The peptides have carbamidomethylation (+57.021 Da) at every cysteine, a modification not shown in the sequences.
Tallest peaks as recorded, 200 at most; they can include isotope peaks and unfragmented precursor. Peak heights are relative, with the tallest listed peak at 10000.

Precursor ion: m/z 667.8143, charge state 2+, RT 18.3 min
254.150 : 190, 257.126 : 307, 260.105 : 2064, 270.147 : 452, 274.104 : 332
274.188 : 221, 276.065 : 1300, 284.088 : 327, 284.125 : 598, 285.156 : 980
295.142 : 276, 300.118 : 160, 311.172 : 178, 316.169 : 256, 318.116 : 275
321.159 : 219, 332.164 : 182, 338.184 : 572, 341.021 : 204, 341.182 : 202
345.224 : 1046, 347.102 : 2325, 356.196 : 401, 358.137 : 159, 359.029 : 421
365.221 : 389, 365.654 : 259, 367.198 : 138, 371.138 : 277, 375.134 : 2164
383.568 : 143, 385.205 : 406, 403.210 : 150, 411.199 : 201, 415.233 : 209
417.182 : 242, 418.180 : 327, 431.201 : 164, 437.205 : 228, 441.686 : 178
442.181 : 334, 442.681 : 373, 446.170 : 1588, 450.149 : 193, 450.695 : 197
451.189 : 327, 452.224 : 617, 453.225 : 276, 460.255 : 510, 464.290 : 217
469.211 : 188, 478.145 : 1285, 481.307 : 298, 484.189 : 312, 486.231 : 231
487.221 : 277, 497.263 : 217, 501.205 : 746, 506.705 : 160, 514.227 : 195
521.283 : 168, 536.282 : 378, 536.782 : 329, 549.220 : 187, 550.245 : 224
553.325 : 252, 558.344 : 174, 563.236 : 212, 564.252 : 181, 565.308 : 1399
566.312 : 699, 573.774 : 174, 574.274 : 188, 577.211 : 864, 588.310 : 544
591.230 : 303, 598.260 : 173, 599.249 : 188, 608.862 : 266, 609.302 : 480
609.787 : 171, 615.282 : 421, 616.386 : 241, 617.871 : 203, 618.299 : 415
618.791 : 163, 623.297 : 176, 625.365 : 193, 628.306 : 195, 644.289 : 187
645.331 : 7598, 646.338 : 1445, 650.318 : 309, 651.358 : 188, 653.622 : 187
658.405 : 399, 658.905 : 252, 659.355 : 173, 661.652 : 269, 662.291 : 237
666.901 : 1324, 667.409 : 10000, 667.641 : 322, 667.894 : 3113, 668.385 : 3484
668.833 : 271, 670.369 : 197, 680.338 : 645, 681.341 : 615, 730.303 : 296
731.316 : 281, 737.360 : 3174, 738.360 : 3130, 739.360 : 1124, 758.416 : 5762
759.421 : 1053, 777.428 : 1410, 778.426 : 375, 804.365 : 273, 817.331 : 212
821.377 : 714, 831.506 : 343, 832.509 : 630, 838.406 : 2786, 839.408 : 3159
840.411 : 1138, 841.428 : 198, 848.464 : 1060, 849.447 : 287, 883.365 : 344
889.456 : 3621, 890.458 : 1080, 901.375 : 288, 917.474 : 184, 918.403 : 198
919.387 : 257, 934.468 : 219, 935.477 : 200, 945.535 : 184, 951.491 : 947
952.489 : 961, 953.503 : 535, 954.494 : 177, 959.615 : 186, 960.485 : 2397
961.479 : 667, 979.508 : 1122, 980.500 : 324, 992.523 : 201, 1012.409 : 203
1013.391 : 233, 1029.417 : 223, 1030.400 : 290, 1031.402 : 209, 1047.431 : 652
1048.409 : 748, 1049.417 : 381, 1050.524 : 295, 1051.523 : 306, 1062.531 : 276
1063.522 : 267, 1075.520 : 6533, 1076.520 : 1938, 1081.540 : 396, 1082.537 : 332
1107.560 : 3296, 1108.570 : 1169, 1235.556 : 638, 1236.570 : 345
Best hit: VCDAMIGQDAVR
Estimated confidence: confident
Mods: only the fixed ones | Calculated monoisotopic mass: 1333.6119 Da | Precursor mass error: +1.6 ppm | Intensity explained: 36% | Bond coverage: 10 of 11 | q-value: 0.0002 | Source protein: Signal recognition particle protein (ffh, Q1D2W0) | Location: 229-240 | Taxon: Myxococcus xanthus | Termini: one end was not made by the enzyme | Order taken from the database: V11-R12
Explained peaks: 260.105 -> b2+; 274.188 -> y2+; 276.065 -> internal-CD; 316.169 -> internal-AMI; 345.224 -> y3+; 347.102 -> internal-CDA; 375.134 -> b3+; 446.170 -> b4+; 460.255 -> y4+; 478.145 -> internal-CDAM; 549.220 -> a5+; 577.211 -> b5+; 588.310 -> y5+; 628.306 -> y6-NH3+; 645.331 -> y6+; 646.338 -> y6+ 13C; 758.416 -> y7+; 759.421 -> y7+ 13C; 889.456 -> y8+; 890.458 -> y8+ 13C; 960.485 -> y9+; 1075.520 -> y10+; 1076.520 -> y10+ 13C; 1235.556 -> y11+; 1236.570 -> y11+ 13C

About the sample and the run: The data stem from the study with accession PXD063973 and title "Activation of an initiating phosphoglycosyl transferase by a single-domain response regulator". The sample was taken from Myxococcus xanthus DK 1622. Sample details: strain: DK1622 background; material: cells. Digestion enzyme: trypsin. Fragmentation was carried out by HCD, with Orbitrap Exploris 480 as the instrument.